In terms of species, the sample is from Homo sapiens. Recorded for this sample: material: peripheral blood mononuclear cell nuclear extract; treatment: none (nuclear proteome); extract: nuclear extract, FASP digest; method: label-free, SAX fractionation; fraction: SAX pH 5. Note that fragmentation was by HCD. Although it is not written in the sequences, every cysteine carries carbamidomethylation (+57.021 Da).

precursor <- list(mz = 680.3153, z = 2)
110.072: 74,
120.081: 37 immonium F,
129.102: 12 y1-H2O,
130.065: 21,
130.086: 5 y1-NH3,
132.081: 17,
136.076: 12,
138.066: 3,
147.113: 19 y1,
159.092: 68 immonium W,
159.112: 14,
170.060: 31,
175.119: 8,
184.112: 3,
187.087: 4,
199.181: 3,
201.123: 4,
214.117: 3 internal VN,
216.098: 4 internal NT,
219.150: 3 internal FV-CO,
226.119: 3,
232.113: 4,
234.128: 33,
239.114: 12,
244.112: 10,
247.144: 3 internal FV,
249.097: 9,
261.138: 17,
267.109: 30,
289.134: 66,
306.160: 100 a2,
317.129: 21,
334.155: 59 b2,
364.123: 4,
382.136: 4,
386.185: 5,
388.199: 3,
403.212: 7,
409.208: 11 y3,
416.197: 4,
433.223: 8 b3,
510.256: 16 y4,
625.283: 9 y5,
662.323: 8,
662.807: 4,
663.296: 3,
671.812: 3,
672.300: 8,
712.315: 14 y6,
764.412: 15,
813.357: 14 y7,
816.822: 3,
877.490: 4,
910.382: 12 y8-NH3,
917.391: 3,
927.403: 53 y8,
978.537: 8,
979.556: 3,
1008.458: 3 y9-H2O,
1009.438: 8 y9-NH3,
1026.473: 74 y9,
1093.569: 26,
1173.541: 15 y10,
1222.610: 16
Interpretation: WFVNTSDTFDK (near certain)
Chemical formula: C63H86N14O20
Calculated monoisotopic mass: 1358.6143 Da
Error: +1.3 ppm
Intensity explained: 51%
Bonds covered: 9 of 10
Protein's organism: Homo sapiens
Neutral mass: 1358.616 Da
Order not fixed by the main ion series: F9-D10